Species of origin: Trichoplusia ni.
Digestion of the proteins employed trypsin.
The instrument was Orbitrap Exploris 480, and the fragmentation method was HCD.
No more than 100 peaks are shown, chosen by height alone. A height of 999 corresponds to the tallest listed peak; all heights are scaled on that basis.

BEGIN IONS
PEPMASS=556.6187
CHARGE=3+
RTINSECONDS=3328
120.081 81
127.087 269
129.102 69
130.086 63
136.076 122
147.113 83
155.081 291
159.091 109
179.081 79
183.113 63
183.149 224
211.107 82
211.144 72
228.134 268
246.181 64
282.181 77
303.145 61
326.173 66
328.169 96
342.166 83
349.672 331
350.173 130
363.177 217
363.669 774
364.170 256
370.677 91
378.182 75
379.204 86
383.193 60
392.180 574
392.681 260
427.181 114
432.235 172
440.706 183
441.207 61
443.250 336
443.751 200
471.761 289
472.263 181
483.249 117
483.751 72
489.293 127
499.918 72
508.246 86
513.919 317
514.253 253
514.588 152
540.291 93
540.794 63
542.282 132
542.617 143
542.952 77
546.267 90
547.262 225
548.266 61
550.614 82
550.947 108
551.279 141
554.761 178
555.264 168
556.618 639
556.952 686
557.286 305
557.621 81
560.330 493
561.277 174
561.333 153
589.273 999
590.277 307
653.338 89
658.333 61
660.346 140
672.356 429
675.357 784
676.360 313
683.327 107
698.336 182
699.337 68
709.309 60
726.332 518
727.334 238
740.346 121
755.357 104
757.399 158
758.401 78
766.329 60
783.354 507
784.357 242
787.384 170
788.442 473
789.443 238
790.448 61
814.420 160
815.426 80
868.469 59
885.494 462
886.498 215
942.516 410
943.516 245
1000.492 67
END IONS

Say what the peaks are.
  147.113 y_1 +K
  489.293 y_3 +WR
  560.330 y_4 +A
  675.357 y_5 +D
  788.442 y_6 +L
  885.494 y_7 +P
  443.250 y_7^2+
  942.516 y_8 +G
  471.761 y_8^2+
  540.291 y_9^2+ +H
  653.338 y_11^2+ +PE
  363.177 b_2 +(carb)-YR
  589.273 b_4 +PE
  726.332 b_5 +H
  363.669 b_5^2+
  783.354 b_6 +G
  392.180 b_6^2+
  440.706 b_7^2+ +P
  554.761 b_9^2+ +LD
  129.102 y_1-18
  130.086 y_1-17
  658.333 y_5-17
  868.469 y_7-17
  709.309 b_5-17
  766.329 b_6-17
  179.081 a_1
  432.235 a_3
  561.277 a_4
  698.336 a_5
  755.357 a_6
  550.614 parent-18^3+
  550.947 parent-17^3+
  556.618 parent^3+
  127.087 internal GP-28
  155.081 internal GP
  183.149 internal PL-28
  211.144 internal PL
  326.173 internal PLD
  383.193 internal GPLD
  136.076 imm. Y
  159.091 imm. W
  364.170 b_5^2+ 13C
  392.681 b_6^2+ 13C
  441.207 b_7^2+ 13C
  443.751 y_7^2+ 13C
  472.263 y_8^2+ 13C
  540.794 y_9^2+ 13C
  551.279 parent-17^3+ 13C
  555.264 b_9^2+ 13C
  556.952 parent^3+ 13C
  557.286 parent^3+ 13C2
  557.621 parent^3+ 13C3
  561.333 y_4 13C
  590.277 b_4 13C
  676.360 y_5 13C
  699.337 a_5 13C
  727.334 b_5 13C
  784.357 b_6 13C
  789.443 y_6 13C
  790.448 y_6 13C2
  886.498 y_7 13C
  943.516 y_8 13C

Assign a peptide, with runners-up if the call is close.
(carb)-YRPEHGPLDAWRK
Conf.: 90%